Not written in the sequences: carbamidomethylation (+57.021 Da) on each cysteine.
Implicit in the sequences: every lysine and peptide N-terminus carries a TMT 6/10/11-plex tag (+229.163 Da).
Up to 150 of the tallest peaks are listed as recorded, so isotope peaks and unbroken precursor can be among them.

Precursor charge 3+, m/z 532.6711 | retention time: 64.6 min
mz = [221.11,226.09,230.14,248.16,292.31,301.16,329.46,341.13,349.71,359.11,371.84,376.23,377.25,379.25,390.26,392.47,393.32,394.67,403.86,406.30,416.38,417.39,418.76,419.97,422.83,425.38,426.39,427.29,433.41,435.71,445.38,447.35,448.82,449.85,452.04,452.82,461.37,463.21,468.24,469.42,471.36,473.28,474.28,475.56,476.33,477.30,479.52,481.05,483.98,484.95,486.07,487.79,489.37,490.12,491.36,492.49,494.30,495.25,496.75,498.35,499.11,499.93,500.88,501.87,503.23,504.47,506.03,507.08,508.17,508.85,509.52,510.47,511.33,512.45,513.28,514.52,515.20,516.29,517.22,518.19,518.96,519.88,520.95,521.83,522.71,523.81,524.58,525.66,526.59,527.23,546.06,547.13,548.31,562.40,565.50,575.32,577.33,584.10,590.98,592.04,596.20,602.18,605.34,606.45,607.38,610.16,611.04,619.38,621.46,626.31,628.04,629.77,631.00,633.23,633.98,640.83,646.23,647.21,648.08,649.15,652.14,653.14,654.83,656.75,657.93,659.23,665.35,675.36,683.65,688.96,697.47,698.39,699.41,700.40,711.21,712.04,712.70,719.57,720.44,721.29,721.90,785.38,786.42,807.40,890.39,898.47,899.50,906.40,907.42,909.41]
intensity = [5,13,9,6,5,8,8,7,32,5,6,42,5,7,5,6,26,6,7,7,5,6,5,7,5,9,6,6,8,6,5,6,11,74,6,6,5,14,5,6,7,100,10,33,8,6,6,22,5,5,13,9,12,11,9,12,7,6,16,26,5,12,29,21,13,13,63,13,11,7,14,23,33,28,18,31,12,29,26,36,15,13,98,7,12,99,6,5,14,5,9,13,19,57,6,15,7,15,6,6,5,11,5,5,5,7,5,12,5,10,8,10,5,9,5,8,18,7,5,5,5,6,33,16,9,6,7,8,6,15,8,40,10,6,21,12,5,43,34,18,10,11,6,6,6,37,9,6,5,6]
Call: RQSAILPQPK - 99%
Monoisotopic mass: 1594.9925 Da
Error: -0.6 ppm
Explained intensity: 23%
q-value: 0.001
Stretches of unproven order: R1-I5, P7-Q8
Marked peaks: {"473.28": "y2+", "449.85": "b6++", "562.40": "b8++", "376.23": "y1+", "698.39": "y4+", "898.47": "b6+", "349.71": "y4++", "498.35": "y7++ or b7++", "393.32": "b5++", "785.38": "b5+", "699.41": "y4+ M+1", "474.28": "y2+ M+1", "899.50": "b6+ M+1", "301.16": "b3++ or y3++", "786.42": "b5+ M+1", "377.25": "y1+ M+1"}

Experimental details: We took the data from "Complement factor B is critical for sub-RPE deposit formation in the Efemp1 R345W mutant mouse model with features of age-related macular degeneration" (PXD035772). Sample: Mus musculus. Whole eyes minus lens; reduction, alkylation, ethanol-chloroform precipitation, trypsin digestion, TMT11 labelling, pooled, high-pH reversed-phase fractionation into 12 fractions, SPS-MS3 on Orbitrap Fusion Lumos. Enzyme: trypsin. Setup: Orbitrap Fusion Lumos, CID. MS2 resolution: low (0.5 m/z tolerance).